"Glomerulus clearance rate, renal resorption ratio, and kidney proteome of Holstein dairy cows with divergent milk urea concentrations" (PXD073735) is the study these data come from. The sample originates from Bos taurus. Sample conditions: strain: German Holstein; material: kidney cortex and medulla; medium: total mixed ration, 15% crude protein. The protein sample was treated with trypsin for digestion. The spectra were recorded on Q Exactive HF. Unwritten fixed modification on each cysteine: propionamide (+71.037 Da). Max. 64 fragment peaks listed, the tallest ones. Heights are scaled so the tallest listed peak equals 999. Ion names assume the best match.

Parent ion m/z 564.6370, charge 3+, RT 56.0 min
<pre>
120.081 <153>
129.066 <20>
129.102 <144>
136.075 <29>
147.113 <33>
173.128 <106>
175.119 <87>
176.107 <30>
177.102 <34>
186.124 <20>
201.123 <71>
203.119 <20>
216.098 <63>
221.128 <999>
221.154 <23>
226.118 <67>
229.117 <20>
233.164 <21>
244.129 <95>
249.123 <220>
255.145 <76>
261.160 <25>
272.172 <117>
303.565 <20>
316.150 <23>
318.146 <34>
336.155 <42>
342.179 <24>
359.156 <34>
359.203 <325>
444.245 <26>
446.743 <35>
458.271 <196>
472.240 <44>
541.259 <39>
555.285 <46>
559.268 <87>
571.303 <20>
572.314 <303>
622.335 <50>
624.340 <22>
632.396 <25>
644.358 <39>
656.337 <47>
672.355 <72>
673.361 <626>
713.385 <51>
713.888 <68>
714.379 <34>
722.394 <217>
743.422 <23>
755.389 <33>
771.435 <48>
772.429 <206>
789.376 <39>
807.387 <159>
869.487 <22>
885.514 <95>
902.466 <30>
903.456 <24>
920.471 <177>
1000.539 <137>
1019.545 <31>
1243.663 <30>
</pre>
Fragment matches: 120.081 (Imm-F), 173.128 (internal-SL-CO), 175.119 (y1), 201.123 (internal-SL), 216.098 (internal-TN), 221.128 (a2), 229.117 (internal-LD), 244.129 (internal-DK), 249.123 (b2), 255.145 (y2-NH3), 272.172 (y2), 316.150 (internal-SLD), 318.146 (b3-H2O), 336.155 (b3), 342.179 (y3-NH3), 359.156 (internal-DKD), 359.203 (y3), 444.245 (internal-SLDK), 458.271 (y4), 472.240 (internal-LDKD), 555.285 (y5-NH3), 572.314 (y5), 622.335 (y11^2+), 656.337 (y6-NH3), 673.361 (y6), 713.385 (y13-H2O^2+), 713.888 (y13-H2O^2+ iso1), 722.394 (y13^2+), 772.429 (y7), 789.376 (b7-H2O), 807.387 (b7), 885.514 (y8), 902.466 (b8-H2O), 920.471 (b8), 1000.539 (y9), 1019.545 (b9), 1243.663 (y11)
Top hit: TFSLDKDIVTNVSPR (confidence 99%)
Mods: none; Molecular formula: C74H122N20O25; Theoretical neutral mass: 1690.8890 Da; Explained intensity: 83%; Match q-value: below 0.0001; Order not fixed by the main ion series: T1-F2, D5-K6